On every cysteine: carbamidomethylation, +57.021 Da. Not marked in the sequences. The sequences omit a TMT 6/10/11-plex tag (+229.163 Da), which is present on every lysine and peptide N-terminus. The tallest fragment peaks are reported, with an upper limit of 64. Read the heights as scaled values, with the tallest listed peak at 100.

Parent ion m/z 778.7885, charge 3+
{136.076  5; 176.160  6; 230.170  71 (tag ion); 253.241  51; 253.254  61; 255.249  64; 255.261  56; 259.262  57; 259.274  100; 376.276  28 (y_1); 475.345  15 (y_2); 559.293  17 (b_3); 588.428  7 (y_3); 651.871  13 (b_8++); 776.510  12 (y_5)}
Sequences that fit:
1) VDDKLTGDQQSTIVK | 0.90
Modified residues: only the fixed ones | Calculated monoisotopic mass: 2333.3411 Da | Error: +1.1 ppm | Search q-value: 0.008 | Protein's organism: Mytilus galloprovincialis | Observed mass: 2333.344 Da | Stretches of unproven order: V1-D3, K4-D8, S11-T12

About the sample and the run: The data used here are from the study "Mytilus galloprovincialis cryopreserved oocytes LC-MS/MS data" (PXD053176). Sample species: Mytilus galloprovincialis. The sample: material: oocytes; multiplexed conditions: seawater control, DMSO 1.5 M, ethylene glycol 1.5 M, each cryoprotectant with flash freezing or monitored slow freezing; fraction: 4. enzyme=trypsin. Spectra were acquired on LTQ Orbitrap Elite.